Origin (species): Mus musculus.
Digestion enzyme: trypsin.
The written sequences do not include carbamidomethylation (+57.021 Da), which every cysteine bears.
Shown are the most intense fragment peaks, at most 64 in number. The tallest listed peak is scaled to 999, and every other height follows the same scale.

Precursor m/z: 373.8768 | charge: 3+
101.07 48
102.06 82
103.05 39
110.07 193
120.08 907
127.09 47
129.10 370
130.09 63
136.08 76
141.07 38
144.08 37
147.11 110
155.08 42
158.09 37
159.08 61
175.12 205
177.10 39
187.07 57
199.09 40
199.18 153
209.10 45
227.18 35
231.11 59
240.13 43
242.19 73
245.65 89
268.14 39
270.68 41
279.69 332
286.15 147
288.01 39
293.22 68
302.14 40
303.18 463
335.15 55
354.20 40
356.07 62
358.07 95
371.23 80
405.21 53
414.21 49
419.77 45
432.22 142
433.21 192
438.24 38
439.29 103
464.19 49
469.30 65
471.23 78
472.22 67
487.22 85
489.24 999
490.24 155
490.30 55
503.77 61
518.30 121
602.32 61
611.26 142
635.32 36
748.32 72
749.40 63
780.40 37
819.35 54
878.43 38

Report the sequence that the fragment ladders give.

At charge 3+, a precursor m/z of 373.8768 gives a neutral mass of 1118.609 Da.

From a start of water plus a proton (19.018), the y ions read from the C-terminal end:
y1 175.12: +156.10 = R
y2 303.18: +128.06 = Q
y3 432.22: +129.04 = E
y4 489.24: +57.02 = G
y5 602.32: +113.08 = L/I
y6 749.40: +147.08 = F
y7 878.43: +129.03 = E
From the last y ion to the whole peptide (MH+): 241.19 = a gap that may be K + L/I (this step gives no order)

The b series goes from the N-terminus, and its starting value is a proton (1.007):
b2 242.19: +241.18 = a gap that may be K + L/I (this step gives no order)
b3 371.23: +129.04 = E
b4 518.30: +147.07 = F

Sequence with mass gaps: [241.18]EFLGEQR. Each L may be isoleucine.

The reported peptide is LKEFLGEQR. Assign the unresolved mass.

Gap 241.18 -> LK (241.179)
Total: 1118.608 Da calculated, 1118.609 Da from the precursor.

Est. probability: 99%
Annotated peaks: {"imm. Q": 101.07, "imm. E": 102.06, "imm. F": 120.08, "y1-NH3": 158.09, "internal GE-CO": 159.08, "y1": 175.12, "internal GE": 187.07, "b2": 242.19, "y2-NH3": 286.15, "y2": 303.18, "b3-NH3": 354.20, "b3": 371.23, "internal KEF": 405.21, "y3-H2O": 414.21, "y3": 432.22, "y4-H2O": 471.23, "y4-NH3": 472.22, "y4": 489.24, "a4": 490.30, "y8++": 503.77, "b4": 518.30, "y5": 602.32, "y6": 749.40, "y7": 878.43}
Probable second peptide in the scan: FGPAHFECR (3+, m/z 374.17): y2 335.15, y3 464.19, y4 611.26, y5 748.32, y6 819.35